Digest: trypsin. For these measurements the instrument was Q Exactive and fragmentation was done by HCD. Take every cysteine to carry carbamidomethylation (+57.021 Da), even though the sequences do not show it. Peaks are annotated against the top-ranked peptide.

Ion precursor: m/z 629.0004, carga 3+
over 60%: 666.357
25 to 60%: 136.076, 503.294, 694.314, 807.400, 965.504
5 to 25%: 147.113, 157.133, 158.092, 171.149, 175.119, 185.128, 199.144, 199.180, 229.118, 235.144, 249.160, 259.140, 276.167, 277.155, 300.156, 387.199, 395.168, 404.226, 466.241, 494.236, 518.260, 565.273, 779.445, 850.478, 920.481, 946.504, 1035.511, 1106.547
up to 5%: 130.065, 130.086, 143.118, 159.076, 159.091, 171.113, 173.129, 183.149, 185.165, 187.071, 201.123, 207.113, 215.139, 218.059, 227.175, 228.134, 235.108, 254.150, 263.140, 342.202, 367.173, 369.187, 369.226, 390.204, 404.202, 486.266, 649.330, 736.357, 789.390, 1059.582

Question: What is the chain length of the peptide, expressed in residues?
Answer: Its length is 17 residues.

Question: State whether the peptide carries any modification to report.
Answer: Modifications to report: none.

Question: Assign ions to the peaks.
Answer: [(136.08, "imm. Y"), (143.12, "int. VA-CO"), (157.13, "int. AI-CO"), (158.09, "y1-NH3"), (159.08, "int. AD-CO"), (171.11, "int. VA"), (175.12, "y1"), (185.13, "int. AI"), (187.07, "int. AD"), (199.18, "int. LI-CO"), (201.12, "int. ID-CO"), (227.18, "int. LI"), (228.13, "int. VQ"), (229.12, "int. ID"), (235.14, "int. YV-CO"), (249.16, "int. IY-CO"), (259.14, "y2-NH3"), (263.14, "int. YV"), (276.17, "y2"), (277.16, "int. IY"), (300.16, "int. VAE"), (342.20, "int. LID"), (367.17, "a4"), (387.20, "y3-NH3"), (395.17, "b4"), (404.20, "b8++"), (404.23, "y3"), (466.24, "a5"), (486.27, "y4-NH3"), (494.24, "b5"), (503.29, "y4"), (518.26, "b10++"), (565.27, "b6"), (649.33, "y5-NH3"), (666.36, "y5"), (694.31, "b7"), (779.45, "y6"), (789.39, "b8-H2O"), (807.40, "b8"), (850.48, "y7"), (920.48, "b9"), (965.50, "y8"), (1035.51, "b10"), (1106.55, "b11")]

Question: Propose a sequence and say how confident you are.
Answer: AADHVAELIDAIYVQTR (0.99)

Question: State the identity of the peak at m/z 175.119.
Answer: Identity of m/z 175.119: y1 - the last residue (R), charge 1+.

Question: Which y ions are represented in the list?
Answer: y1, y2, y3, y4, y5, y6, y7 and y8.